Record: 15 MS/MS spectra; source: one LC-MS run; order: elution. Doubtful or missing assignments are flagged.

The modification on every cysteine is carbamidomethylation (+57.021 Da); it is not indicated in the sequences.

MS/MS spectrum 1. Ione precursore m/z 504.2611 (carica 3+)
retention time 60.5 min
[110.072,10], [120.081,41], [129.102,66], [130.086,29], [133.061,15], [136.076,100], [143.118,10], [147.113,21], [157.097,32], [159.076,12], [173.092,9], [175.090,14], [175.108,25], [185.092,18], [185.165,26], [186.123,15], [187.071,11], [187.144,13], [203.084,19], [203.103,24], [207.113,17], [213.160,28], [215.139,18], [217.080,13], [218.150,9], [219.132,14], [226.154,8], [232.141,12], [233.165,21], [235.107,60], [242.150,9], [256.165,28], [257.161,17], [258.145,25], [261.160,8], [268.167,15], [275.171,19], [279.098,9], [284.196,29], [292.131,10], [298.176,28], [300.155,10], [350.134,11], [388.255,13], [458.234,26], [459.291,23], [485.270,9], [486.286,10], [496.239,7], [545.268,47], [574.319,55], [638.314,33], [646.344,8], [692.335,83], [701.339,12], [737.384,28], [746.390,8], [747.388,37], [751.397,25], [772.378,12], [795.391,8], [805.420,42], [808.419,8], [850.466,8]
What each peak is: [(129.10, "y1-H2O"), (130.09, "y1-NH3"), (136.08, "Imm-Y"), (147.11, "y1"), (186.12, "b2"), (257.16, "y2-H2O"), (258.15, "y2-NH3"), (275.17, "y2"), (300.16, "internal EGI"), (350.13, "internal DAY"), (388.26, "y3"), (459.29, "y4"), (485.27, "b5"), (574.32, "y5"), (701.34, "b7"), (737.38, "y6"), (772.38, "b8"), (808.42, "y7")]
Peptide candidates:
1. GKEGITDAYDAIQK via the M+2 peak - 99%

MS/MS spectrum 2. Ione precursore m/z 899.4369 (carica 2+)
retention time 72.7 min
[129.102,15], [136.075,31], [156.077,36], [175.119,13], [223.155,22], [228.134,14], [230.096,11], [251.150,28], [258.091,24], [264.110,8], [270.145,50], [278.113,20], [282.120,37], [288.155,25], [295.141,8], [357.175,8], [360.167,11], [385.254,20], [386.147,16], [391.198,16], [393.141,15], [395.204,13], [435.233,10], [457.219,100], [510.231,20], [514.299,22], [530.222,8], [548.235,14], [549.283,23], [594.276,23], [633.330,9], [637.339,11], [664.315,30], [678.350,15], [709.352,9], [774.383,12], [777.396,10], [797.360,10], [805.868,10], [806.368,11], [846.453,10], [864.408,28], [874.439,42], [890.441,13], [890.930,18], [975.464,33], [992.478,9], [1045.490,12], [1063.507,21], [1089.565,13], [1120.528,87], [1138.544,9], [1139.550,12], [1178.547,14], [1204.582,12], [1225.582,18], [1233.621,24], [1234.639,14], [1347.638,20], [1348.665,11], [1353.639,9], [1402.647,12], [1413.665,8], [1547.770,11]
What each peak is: [(129.10, "y1-H2O"), (264.11, "b3-H2O"), (282.12, "b3"), (395.20, "b4"), (510.23, "b5"), (514.30, "y5"), (1045.49, "y10"), (1402.65, "y13")]
Peptide candidates:
1. SGHIDIEGPDFDGPNVK via the M+1 peak - 70%

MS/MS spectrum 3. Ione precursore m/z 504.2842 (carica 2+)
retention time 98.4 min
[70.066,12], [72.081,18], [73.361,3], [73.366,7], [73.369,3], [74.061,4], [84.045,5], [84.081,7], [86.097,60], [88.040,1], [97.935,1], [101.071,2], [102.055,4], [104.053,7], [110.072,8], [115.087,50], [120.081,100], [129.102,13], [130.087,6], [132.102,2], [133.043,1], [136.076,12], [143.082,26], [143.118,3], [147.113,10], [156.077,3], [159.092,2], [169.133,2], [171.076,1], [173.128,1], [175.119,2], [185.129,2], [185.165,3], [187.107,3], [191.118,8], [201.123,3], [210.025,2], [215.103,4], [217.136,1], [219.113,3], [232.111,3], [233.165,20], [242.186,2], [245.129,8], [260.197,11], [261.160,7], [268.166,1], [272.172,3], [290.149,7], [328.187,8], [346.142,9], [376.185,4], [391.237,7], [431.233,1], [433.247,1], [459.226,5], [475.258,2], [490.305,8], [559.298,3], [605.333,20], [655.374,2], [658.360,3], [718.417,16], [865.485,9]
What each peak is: [(72.08, "Imm-V"), (84.08, "Imm-K-NH3"), (86.10, "Imm-L/I"), (88.04, "Imm-D"), (104.05, "Imm-M"), (115.09, "a2"), (120.08, "Imm-F"), (129.10, "y1-H2O"), (130.09, "y1-NH3"), (143.08, "b2"), (147.11, "y1"), (187.11, "internal DV-CO"), (191.12, "internal AF-CO"), (215.10, "internal DV"), (219.11, "internal AF"), (233.17, "internal FL-CO"), (242.19, "y2-H2O"), (260.20, "y2"), (261.16, "internal FL"), (290.15, "b3"), (328.19, "internal LDV"), (346.14, "internal DVM"), (376.19, "internal FLD"), (391.24, "y3"), (433.25, "y7(2+)"), (459.23, "internal LDVM"), (475.26, "internal FLDV"), (490.31, "y4"), (605.33, "y5"), (718.42, "y6"), (865.49, "y7")]
Peptide candidates:
1. AAFLDVMIK - 99%

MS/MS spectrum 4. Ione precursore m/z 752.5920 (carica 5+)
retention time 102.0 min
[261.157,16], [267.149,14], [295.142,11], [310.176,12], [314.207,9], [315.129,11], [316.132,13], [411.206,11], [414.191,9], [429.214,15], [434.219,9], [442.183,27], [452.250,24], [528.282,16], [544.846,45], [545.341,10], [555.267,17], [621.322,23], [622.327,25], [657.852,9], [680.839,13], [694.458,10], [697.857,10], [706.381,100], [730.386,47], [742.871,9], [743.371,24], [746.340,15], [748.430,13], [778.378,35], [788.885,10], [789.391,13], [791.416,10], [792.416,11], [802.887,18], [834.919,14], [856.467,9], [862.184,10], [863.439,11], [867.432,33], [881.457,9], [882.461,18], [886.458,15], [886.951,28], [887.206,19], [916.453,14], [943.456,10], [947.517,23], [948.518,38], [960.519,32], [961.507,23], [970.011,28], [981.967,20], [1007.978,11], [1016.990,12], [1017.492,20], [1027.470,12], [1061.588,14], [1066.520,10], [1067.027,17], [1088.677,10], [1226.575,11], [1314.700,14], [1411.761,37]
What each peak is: [(261.16, "y2"), (314.21, "b3"), (316.13, "internal PMS"), (429.21, "internal IPMS"), (452.25, "internal PPEK"), (528.28, "internal PMSIV"), (657.85, "y12(2+)"), (697.86, "y13-NH3(2+)"), (706.38, "y13(2+)"), (730.39, "y20(3+)"), (748.43, "y7"), (960.52, "y9"), (961.51, "y18-NH3(2+)"), (970.01, "y18(2+)"), (1314.70, "y12"), (1411.76, "y13")]
Peptide candidates:
1. TIVGSVSEFCLHHTHIPMSIVPPEKPDGLGFINK via the M+2 peak - 60%

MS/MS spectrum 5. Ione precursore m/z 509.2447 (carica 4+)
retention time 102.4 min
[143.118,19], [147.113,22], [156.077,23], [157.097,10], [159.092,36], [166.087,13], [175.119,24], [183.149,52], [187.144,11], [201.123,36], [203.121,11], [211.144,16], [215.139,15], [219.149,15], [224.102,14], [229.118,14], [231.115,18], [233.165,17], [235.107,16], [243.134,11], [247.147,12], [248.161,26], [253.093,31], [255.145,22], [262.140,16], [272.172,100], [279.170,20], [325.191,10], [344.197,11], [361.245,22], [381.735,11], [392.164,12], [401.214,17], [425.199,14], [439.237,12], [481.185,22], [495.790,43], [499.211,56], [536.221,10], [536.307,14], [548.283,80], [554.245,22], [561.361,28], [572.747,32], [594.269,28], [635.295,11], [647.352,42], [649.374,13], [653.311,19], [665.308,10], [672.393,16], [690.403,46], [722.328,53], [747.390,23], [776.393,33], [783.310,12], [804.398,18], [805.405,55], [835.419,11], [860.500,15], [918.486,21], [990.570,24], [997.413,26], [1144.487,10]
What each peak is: [(175.12, "y1"), (255.15, "y2-NH3"), (272.17, "y2"), (392.16, "b7(2+)"), (401.21, "y3"), (499.21, "b9(2+)"), (548.28, "y4"), (572.75, "b10(2+)"), (647.35, "y5"), (776.39, "y6"), (997.41, "b9"), (1144.49, "b10")]
Peptide candidates:
1. KHGNCDAVDFLEVFEPR via the M+1 peak - 99%

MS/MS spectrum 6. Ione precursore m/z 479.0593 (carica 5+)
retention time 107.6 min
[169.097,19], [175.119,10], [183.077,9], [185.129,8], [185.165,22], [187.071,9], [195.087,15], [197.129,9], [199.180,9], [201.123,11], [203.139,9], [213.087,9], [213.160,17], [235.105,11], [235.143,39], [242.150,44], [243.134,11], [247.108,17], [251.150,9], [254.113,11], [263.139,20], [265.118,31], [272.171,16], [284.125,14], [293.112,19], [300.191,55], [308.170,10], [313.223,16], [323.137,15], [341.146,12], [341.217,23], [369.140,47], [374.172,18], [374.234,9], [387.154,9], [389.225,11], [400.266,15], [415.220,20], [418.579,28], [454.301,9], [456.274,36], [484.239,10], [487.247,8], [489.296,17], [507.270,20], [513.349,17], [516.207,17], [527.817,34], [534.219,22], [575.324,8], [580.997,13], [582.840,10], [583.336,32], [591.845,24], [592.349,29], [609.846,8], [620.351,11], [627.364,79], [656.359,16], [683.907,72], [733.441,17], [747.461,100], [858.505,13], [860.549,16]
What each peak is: [(175.12, "y1"), (183.08, "b2-H2O"), (185.13, "internal LA"), (185.17, "internal VL-CO"), (187.07, "internal AD"), (195.09, "internal GH"), (213.16, "internal VL"), (235.14, "internal YV-CO"), (251.15, "internal HL"), (254.11, "b3-H2O"), (263.14, "internal YV"), (265.12, "internal EY-CO"), (272.17, "y2"), (293.11, "internal EY"), (308.17, "internal GHL"), (369.14, "b4-H2O"), (374.23, "y6(2+)"), (387.15, "b4"), (400.27, "y3"), (418.58, "y11(3+)"), (456.27, "y12(3+)"), (489.30, "y13(3+)"), (513.35, "y4"), (516.21, "b5-H2O"), (527.82, "y9(2+)"), (534.22, "b5"), (583.34, "y10-NH3(2+)"), (591.85, "y10(2+)"), (592.35, "y10(2+) iso1"), (627.36, "y11(2+)"), (683.91, "y12(2+)"), (733.44, "y13(2+)"), (747.46, "y6"), (860.55, "y7")]
Peptide candidates:
1. EAADFVEYVLAQGHLPHLKPR via the M+1 peak - 99%

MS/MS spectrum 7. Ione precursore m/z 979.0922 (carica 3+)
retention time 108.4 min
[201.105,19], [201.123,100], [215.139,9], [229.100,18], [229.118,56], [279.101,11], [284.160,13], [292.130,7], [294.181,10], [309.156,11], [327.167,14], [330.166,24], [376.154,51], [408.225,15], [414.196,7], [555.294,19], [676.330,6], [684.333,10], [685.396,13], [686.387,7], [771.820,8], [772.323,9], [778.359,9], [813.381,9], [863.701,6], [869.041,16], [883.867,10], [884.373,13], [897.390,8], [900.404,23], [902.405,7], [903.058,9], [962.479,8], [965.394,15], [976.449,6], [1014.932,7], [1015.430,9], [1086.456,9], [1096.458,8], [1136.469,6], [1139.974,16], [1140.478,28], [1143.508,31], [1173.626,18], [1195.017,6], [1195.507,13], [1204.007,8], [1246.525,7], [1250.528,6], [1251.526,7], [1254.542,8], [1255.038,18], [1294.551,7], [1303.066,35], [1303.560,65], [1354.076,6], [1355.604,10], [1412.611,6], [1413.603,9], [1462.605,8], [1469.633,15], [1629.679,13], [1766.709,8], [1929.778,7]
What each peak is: [(201.12, "a2"), (215.14, "internal LT"), (229.12, "b2"), (294.18, "y2"), (309.16, "internal PTQ-H2O"), (327.17, "internal PTQ"), (330.17, "b3"), (408.23, "y3"), (414.20, "internal PTQS"), (555.29, "y4"), (676.33, "internal PTQSYV"), (684.33, "y5"), (813.38, "y6"), (869.04, "y22(3+)"), (883.87, "y15(2+)"), (884.37, "y15(2+) iso1"), (900.40, "y7"), (965.39, "y16(2+)"), (1014.93, "y17(2+)"), (1015.43, "y17(2+) iso1"), (1096.46, "y18(2+)"), (1139.97, "y19(2+)"), (1140.48, "y19(2+) iso1"), (1143.51, "y9"), (1195.02, "y20-H2O(2+)"), (1195.51, "y20-NH3(2+)"), (1204.01, "y20(2+)"), (1254.54, "y21(2+)"), (1255.04, "b22-H2O(2+)"), (1294.55, "y22-NH3(2+)"), (1303.07, "y22(2+)"), (1303.56, "y22(2+) iso1"), (1355.60, "y11"), (1412.61, "y12"), (1413.60, "y12 iso1"), (1469.63, "y13"), (1629.68, "y14"), (1766.71, "y15"), (1929.78, "y16")]
Peptide candidates:
1. DLTPTQSYVYHCGGPDGWSEEFNFK via the M+1 peak - 95%

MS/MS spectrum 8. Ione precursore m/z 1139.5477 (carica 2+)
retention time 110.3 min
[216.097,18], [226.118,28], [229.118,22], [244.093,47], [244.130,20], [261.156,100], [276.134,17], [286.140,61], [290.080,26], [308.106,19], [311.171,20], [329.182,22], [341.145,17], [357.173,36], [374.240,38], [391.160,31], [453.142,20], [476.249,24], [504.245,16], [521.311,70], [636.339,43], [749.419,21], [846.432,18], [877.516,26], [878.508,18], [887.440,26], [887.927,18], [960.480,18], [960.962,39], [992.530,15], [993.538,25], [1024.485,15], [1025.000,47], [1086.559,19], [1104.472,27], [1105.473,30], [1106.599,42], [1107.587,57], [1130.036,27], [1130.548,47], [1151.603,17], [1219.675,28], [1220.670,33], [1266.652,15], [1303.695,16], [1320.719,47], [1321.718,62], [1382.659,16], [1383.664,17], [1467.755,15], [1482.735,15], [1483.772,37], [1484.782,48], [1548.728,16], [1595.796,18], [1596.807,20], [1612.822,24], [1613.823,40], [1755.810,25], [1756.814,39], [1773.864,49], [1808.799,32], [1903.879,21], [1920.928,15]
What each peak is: [(229.12, "b2"), (244.09, "internal DGA"), (244.13, "y2-NH3"), (261.16, "y2"), (276.13, "internal GAF"), (286.14, "b3"), (290.08, "internal CE"), (308.11, "internal FC"), (329.18, "a4"), (357.17, "b4"), (374.24, "y3"), (391.16, "internal DGAF"), (453.14, "internal CEY"), (476.25, "a5"), (504.25, "b5"), (521.31, "y4"), (636.34, "y5"), (749.42, "y6"), (877.52, "y7"), (960.48, "y15(2+)"), (992.53, "y8"), (993.54, "y8 iso1"), (1024.49, "y17(2+)"), (1106.60, "y9"), (1130.04, "prec-NH3(2+)"), (1219.68, "y10"), (1220.67, "y10 iso1"), (1303.70, "y11-NH3"), (1320.72, "y11"), (1321.72, "y11 iso1"), (1483.77, "y12"), (1484.78, "y12 iso1"), (1595.80, "y13-NH3"), (1596.81, "y13-NH3 iso1"), (1612.82, "y13"), (1613.82, "y13 iso1"), (1755.81, "b15"), (1756.81, "b15 iso1")]
Peptide candidates:
1. LDGAFCEYTLNDKLDFLNK via the M+2 peak - 98%

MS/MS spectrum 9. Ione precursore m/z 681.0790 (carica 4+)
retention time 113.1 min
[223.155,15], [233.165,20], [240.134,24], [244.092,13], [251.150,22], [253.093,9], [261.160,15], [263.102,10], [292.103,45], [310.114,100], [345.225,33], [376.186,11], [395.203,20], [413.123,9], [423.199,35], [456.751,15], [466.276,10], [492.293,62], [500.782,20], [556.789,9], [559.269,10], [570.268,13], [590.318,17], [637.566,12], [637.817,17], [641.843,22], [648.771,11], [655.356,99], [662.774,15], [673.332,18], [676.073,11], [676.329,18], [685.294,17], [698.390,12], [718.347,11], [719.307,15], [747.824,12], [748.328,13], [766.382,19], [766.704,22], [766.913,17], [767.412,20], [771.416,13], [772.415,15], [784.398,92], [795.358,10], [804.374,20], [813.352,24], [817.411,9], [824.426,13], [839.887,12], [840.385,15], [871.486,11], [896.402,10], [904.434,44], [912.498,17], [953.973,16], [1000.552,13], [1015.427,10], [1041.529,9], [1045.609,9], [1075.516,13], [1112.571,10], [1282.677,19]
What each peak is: [(223.16, "internal HL-CO"), (233.17, "internal LF-CO"), (244.09, "internal DQ"), (251.15, "internal HL"), (253.09, "internal DH"), (261.16, "internal LF"), (263.10, "internal FD"), (292.10, "b3-H2O"), (310.11, "b3"), (345.23, "y3"), (376.19, "internal LFD"), (395.20, "a4"), (413.12, "internal CDH"), (423.20, "b4"), (456.75, "y7(2+)"), (492.29, "y4"), (556.79, "y9(2+)"), (570.27, "b5"), (637.57, "y21(4+)"), (637.82, "y21(4+) iso1"), (641.84, "y11(2+)"), (655.36, "y5"), (662.77, "b11(2+)"), (676.07, "prec-H2O(4+)"), (676.33, "prec-NH3(4+)"), (685.29, "b6"), (698.39, "y12(2+)"), (719.31, "b12(2+)"), (747.82, "b13(2+)"), (748.33, "b13(2+) iso1"), (766.38, "y19(3+)"), (766.91, "y13(2+)"), (767.41, "y13(2+) iso1"), (784.40, "y6"), (795.36, "b14-H2O(2+)"), (804.37, "b14(2+)"), (813.35, "b7"), (824.43, "y14(2+)"), (839.89, "b15(2+)"), (840.39, "b15(2+) iso1"), (904.43, "y15(2+)"), (912.50, "y7"), (953.97, "y16(2+)"), (1041.53, "y8"), (1075.52, "y18(2+)"), (1112.57, "y9"), (1282.68, "y11")]
Peptide candidates:
1. GDHLFDQVCDHIGLAEKEYFGLR via the M+2 peak - 99%

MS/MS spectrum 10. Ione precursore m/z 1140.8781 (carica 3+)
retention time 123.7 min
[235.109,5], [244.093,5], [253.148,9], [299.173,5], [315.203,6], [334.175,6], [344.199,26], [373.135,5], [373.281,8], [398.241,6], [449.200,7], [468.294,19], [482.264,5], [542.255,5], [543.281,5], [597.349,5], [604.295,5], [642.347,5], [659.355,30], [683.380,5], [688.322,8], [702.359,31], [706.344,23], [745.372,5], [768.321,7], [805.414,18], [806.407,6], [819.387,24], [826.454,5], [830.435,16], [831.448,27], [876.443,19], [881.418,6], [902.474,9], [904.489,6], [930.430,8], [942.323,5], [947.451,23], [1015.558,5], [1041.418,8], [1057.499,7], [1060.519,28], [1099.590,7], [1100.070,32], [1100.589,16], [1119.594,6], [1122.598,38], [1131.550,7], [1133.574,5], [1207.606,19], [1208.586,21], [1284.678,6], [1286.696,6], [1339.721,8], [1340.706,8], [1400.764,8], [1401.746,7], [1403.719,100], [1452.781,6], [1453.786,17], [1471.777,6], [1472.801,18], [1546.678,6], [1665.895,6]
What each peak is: [(235.11, "b2"), (334.18, "b3"), (344.20, "internal PVF"), (449.20, "b4"), (604.30, "y10(2+)"), (659.36, "y6"), (688.32, "b7-H2O"), (702.36, "y12(2+)"), (706.34, "b7"), (745.37, "internal PVFIQC"), (805.41, "b8"), (819.39, "y7"), (876.44, "b9"), (930.43, "y8-NH3"), (947.45, "y8"), (1060.52, "y9"), (1207.61, "y10"), (1403.72, "y12")]
Peptide candidates:
1. YAVDTGVVAVDTDSSSYGEVPVFIQCPCGVVK via the M+2 peak - 90%

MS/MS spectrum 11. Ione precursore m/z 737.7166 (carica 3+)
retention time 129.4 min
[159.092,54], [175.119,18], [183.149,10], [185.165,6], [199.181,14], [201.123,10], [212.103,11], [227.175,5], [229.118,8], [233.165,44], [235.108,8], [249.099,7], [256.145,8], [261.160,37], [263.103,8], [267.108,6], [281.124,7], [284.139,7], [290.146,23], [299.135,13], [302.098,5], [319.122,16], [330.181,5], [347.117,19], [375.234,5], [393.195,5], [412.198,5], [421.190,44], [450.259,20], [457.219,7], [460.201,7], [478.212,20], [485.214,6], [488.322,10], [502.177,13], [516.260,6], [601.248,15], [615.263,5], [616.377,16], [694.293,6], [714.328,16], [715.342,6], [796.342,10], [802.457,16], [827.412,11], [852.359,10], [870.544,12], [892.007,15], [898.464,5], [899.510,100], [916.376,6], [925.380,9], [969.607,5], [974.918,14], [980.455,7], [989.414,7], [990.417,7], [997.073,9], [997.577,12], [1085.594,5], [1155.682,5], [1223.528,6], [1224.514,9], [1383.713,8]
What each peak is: [(159.09, "Imm-W"), (175.12, "y1"), (199.18, "a2"), (227.18, "b2"), (281.12, "internal PNS-H2O"), (299.14, "internal PNS"), (302.10, "internal N(+0.98)GE"), (375.23, "y3"), (412.20, "internal PWQ"), (450.26, "y7(2+)"), (485.21, "internal PNSW"), (488.32, "y4"), (616.38, "y5"), (802.46, "y6"), (827.41, "b8"), (899.51, "y7"), (1085.59, "y8"), (1383.71, "y11")]
Peptide candidates:
1. IIN(+0.98)GEEAVPNSWPWQLSLR via the M+1 peak - 90%

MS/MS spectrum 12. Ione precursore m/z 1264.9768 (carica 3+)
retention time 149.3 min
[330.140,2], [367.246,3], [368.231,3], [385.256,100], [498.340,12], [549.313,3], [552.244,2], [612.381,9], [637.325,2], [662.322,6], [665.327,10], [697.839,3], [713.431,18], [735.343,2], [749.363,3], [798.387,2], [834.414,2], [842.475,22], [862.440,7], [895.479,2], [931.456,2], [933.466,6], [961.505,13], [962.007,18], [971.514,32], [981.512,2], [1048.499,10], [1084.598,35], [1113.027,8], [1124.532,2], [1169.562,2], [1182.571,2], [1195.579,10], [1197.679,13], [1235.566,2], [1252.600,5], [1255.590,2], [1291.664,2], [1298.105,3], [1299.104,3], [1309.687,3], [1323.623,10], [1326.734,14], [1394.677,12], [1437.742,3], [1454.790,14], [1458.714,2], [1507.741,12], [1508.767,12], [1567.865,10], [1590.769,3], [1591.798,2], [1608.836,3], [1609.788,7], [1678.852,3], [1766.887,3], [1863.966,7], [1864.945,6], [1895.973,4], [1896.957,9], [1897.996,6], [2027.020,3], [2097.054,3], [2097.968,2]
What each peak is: [(330.14, "internal SNQ"), (367.25, "y3-H2O"), (368.23, "y3-NH3"), (385.26, "y3"), (498.34, "y4"), (612.38, "y5"), (662.32, "b13(2+)"), (697.84, "b14(2+)"), (713.43, "y6"), (749.36, "b7"), (842.48, "y7"), (862.44, "b8"), (933.47, "b9"), (971.51, "y8"), (1048.50, "b10"), (1084.60, "y9"), (1113.03, "b22(2+)"), (1169.56, "b23(2+)"), (1195.58, "b11"), (1197.68, "y10"), (1235.57, "b12-NH3"), (1252.60, "b12"), (1298.11, "b25(2+)"), (1309.69, "y11-NH3"), (1323.62, "b13"), (1326.73, "y11"), (1394.68, "b14"), (1437.74, "y12-NH3"), (1454.79, "y12"), (1507.74, "b15"), (1567.87, "y13"), (1590.77, "b30(2+)"), (1591.80, "b16-NH3"), (1766.89, "b18"), (2097.05, "y18")]
Peptide candidates:
1. VVDNPSHLADFGAALTSAESNQLQEILEETNIPIR via the M+1 peak - 95%

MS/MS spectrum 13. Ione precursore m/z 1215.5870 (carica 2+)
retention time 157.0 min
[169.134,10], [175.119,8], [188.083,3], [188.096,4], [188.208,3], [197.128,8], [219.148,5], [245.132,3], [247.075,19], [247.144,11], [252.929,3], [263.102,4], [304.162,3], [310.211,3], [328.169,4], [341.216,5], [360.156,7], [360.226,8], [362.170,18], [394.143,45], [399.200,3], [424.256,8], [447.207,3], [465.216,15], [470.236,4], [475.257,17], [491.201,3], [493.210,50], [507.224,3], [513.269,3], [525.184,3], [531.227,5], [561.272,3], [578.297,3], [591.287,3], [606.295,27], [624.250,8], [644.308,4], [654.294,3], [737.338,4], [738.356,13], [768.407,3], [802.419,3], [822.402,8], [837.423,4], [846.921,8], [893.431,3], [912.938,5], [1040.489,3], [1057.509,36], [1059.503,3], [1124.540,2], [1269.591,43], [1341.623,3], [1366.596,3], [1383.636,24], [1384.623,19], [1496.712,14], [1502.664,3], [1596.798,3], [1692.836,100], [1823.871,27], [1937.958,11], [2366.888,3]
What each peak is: [(169.13, "internal PV-CO"), (175.12, "y1"), (197.13, "internal PV"), (219.15, "internal FV-CO"), (245.13, "internal IM"), (247.08, "b2"), (247.14, "internal FV"), (263.10, "internal DF"), (304.16, "y2"), (310.21, "internal PVL"), (328.17, "internal MPV"), (360.23, "internal FVI"), (362.17, "internal DFV"), (394.14, "b3"), (424.26, "internal PVLN"), (465.22, "a4"), (475.26, "internal DFVI"), (493.21, "b4"), (578.30, "a5"), (591.29, "y4"), (606.30, "b5"), (737.34, "b6"), (738.36, "y5"), (837.42, "y6"), (846.92, "y14(2+)"), (1040.49, "y8-NH3"), (1057.51, "y8"), (1269.59, "y10"), (1366.60, "y11-NH3"), (1383.64, "y11"), (1496.71, "y12"), (1692.84, "y14"), (1823.87, "y15")]
Peptide candidates:
1. MDFVIMPVLNPDGYVFTWER via the M+1 peak - 99%

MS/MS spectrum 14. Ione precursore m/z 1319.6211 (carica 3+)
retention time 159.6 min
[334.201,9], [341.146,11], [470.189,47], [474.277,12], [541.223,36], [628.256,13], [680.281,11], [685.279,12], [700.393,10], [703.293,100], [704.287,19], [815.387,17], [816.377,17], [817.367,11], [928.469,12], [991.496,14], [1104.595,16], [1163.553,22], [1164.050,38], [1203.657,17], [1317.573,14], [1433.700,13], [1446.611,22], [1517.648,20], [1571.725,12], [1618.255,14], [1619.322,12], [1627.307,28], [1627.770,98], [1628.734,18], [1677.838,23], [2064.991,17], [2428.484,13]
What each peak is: [(341.15, "internal PNE"), (470.19, "internal PNEE"), (474.28, "b4"), (541.22, "internal PNEEA"), (628.26, "internal PNEEAS"), (685.28, "y7-H2O"), (703.29, "y7"), (816.38, "y8"), (991.50, "b8"), (1104.60, "b9"), (1163.55, "b19(2+)"), (1164.05, "b19(2+) iso1"), (1203.66, "b10"), (1317.57, "y12"), (1433.70, "b12"), (1446.61, "y13"), (1517.65, "y14"), (1618.26, "b27-H2O(2+)"), (1627.31, "b27(2+)"), (1628.73, "y28(2+)"), (1677.84, "b14"), (2064.99, "b17")]
Peptide candidates:
1. RIGFPEYQLVDDMIQCVNFLAEEEDKLPNEEASG via the M+1 peak - 85%

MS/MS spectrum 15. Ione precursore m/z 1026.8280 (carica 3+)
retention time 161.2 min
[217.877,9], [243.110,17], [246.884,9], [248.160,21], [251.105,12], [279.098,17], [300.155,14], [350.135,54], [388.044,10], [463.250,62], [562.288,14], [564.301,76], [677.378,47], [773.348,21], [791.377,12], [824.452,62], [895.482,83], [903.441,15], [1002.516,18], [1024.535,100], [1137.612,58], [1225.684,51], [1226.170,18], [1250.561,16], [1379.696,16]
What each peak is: [(243.11, "internal NQ"), (248.16, "y2"), (251.11, "a2"), (279.10, "b2"), (300.16, "internal DAL"), (350.14, "b3"), (463.25, "y4"), (562.29, "b5"), (564.30, "y5"), (677.38, "y6"), (773.35, "b7-NH3"), (824.45, "y7"), (895.48, "y8"), (903.44, "b8"), (1002.52, "b9"), (1024.54, "y9"), (1137.61, "y10"), (1379.70, "y12")]
Peptide candidates:
1. YDALVNNIVSTDMDFNQLEAFLTSQTK via the M+1 peak - 85%
2. YDALVNNIVSTDMDFN(+0.98)QLEAFLTSQTK - 10%

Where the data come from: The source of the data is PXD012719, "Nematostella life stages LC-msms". The sample is from Nematostella vectensis. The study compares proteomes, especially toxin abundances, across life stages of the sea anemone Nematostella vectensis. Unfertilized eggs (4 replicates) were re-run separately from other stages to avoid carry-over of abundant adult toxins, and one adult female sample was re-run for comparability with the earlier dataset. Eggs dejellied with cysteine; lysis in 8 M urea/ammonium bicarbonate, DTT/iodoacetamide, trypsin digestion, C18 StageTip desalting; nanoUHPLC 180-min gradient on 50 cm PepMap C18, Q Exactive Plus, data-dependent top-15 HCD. Proteins were proteolysed with trypsin. Acquired with HCD fragmentation.